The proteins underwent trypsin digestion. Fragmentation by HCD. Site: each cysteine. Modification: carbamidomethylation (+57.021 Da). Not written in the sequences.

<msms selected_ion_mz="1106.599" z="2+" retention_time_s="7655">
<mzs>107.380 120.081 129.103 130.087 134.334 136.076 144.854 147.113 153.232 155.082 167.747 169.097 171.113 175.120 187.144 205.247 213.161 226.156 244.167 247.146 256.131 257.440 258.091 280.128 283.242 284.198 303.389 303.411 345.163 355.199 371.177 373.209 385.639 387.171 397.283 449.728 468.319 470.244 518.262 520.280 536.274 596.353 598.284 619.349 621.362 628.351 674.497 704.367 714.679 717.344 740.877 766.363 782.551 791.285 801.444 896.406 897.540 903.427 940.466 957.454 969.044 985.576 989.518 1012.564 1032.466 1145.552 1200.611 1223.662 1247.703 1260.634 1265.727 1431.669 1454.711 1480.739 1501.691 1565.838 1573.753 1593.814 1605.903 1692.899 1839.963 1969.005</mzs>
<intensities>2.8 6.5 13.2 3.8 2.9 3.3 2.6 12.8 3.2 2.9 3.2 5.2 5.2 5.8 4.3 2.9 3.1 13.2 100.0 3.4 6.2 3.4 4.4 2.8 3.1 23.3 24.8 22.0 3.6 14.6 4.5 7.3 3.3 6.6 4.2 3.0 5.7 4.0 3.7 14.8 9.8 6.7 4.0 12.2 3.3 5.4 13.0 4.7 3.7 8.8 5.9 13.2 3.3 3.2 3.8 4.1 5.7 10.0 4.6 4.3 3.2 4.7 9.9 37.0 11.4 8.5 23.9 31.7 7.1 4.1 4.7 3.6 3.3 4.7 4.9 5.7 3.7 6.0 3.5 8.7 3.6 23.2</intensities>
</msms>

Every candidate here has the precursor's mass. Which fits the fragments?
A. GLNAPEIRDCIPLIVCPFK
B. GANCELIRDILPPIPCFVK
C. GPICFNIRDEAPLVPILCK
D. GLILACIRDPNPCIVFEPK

Answer: D
Tally of matched b and y ions: 2 for A, 1 for B, 2 for C and 21 for D.

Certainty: good
Fragment annotation: 120.081 imm F | 129.103 y1-18 | 130.087 y1-17 | 147.113 y1 | 171.113 b2 | 213.161 internal IV | 226.156 y2-18 | 244.167 y2 | 247.146 internal VF | 258.091 internal PC | 284.198 b3 | 345.163 internal LAC | 355.199 y3-18 | 371.177 internal PCI | 373.209 y3 | 397.283 b4 | 468.319 b5 | 470.244 internal PCIV | 520.280 y4 | 619.349 y5 | 628.351 b6 | 740.877 b13^2 | 897.540 b8 | 989.518 y8 | 1012.564 b9 | 1200.611 y10 | 1223.662 b11 | 1454.711 y12-17 | 1480.739 b13 | 1565.838 a14 | 1593.814 b14 | 1692.899 b15 | 1839.963 b16 | 1969.005 b17